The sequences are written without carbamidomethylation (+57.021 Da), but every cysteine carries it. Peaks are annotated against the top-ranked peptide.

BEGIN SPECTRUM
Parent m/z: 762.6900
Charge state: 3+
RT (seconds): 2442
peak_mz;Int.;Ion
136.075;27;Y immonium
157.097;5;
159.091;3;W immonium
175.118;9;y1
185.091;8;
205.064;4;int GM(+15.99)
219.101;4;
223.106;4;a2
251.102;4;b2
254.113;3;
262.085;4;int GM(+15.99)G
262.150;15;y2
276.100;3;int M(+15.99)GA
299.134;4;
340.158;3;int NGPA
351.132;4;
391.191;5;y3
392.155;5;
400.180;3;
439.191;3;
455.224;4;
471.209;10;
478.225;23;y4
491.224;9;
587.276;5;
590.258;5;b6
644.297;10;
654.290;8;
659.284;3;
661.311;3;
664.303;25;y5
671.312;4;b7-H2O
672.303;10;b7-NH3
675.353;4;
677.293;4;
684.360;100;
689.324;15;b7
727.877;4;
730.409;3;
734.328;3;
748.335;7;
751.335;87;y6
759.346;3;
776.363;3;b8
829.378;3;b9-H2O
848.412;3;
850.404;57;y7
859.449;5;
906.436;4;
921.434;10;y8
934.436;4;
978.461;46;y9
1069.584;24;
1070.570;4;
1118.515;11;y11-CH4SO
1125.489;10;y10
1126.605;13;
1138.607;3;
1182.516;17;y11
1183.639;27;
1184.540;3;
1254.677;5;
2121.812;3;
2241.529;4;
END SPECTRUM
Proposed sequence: YSNGPAVSAGSLGM(+15.99)GAVSWSESR
Match probability: 90%
Modifications: oxidation on M14; Chemical formula: C96H148N28O35S; Calculated monoisotopic mass: 2285.0383 Da; Backbone bonds with an ion: 15 of 22; Organism: Homo sapiens; Precursor neutral mass: 2285.048 Da; Residues the ladder does not order: Y1-S2, N3-A6, A9-L12

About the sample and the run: Sample source (organism): Homo sapiens. The peptides come from proteins digested with trypsin. These are HCD spectra.